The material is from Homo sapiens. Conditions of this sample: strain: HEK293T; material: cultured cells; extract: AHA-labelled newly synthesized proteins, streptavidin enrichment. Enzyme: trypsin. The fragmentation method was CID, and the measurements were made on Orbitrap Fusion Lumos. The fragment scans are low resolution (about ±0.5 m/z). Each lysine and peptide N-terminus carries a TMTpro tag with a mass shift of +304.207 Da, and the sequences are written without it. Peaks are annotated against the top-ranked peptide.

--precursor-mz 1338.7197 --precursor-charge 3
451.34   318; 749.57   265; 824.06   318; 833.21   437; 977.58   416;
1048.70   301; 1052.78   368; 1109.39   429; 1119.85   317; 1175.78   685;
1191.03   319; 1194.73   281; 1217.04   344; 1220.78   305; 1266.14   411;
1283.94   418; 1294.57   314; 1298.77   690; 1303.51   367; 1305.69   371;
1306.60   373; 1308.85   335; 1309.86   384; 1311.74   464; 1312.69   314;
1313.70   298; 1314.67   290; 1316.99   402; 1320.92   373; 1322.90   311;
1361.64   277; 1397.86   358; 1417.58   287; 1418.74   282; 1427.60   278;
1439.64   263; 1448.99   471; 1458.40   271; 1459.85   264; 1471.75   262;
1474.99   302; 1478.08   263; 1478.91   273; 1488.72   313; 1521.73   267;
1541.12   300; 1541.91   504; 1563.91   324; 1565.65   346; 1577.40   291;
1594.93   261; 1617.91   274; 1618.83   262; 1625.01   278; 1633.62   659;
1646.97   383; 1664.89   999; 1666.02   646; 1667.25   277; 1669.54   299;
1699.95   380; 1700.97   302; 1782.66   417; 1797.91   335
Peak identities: y1 (451.34); y4 (749.57); y7 (1048.70); y9 (1220.78); y12 (1563.91); y14 (1797.91); y19^2+ (1175.78); b8 (1478.91); b10 (1664.89); b10^2+ (833.21); b14^2+ (1052.78); b15^2+ (1109.39); b18^2+ (1283.94); b20^2+ (1397.86); b23^2+ (1541.12); b25^2+ (1633.62); b28^2+ (1782.66); y8 or b5 (1119.85); b10 isotope (1666.02)
First choice: KEPVGDDESVPENVLSFDDLTADALANLK
Confidence: 90%
Competing matches: none found
Monoisotopic mass: 4013.1303 Da; Precursor error: +1.7 ppm; Cleavages seen: 11 of 28; From protein: Serine--tRNA ligase, cytoplasmic (SARS1, P49591); Position in protein: 71-99; Organism: Homo sapiens